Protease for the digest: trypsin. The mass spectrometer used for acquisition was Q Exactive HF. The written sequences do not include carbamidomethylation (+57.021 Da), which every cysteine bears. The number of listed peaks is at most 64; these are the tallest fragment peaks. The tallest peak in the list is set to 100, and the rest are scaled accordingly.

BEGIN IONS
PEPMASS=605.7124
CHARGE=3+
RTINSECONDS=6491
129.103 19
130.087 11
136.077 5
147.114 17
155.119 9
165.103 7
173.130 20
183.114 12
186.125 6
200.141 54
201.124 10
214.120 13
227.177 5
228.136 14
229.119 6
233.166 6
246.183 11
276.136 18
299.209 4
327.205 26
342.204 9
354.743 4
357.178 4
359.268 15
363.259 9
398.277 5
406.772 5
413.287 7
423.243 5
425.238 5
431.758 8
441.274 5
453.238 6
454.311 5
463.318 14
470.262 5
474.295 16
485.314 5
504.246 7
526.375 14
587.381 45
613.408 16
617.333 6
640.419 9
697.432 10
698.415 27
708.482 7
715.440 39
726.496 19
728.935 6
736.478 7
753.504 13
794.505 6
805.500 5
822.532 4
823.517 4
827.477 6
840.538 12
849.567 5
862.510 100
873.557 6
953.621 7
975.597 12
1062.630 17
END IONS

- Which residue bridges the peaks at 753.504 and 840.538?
  A difference of 87.034 is observed; it matches serine (S), residue mass 87.032.

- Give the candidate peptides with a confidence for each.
  NLKKGVLSIFQLDLVK
Est. probability: 0.99

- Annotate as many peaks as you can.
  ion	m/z
y1	147.114
y2	246.183
y3	359.268
y4	474.295
y5	587.381
y6	715.440
y7	862.510
y7^2	431.758
y8	975.597
y9	1062.630
y14^2	794.505
b2	228.136
b6	640.419
b7	753.504
b8	840.538
b9	953.621
b13^2	728.935
y1-H2O	129.103
y1-NH3	130.087
y6-H2O	697.432
y6-NH3	698.415
y7-NH3^2	423.243
b7-NH3	736.478
b8-H2O	822.532
b8-NH3	823.517
a2	200.141
internal LS-CO	173.130
internal LS-H2O	183.114
internal KG	186.125
internal LS	201.124
internal LD	229.119
internal FQ	276.136
internal LDL	342.204
internal QLD	357.178
internal KGVL	398.277
internal KKGV	413.287
internal LDLV	441.274
internal QLDL	470.262
internal FQLD	504.246

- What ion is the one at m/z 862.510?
  The ion at m/z 862.510 is y7, corresponding to the last 7 residues (FQLDLVK), charge 1+.

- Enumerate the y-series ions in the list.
  y1, y2, y3, y4, y5, y6, y7, y8, y9 and y14.

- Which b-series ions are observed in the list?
  b2, b6, b7, b8, b9 and b13.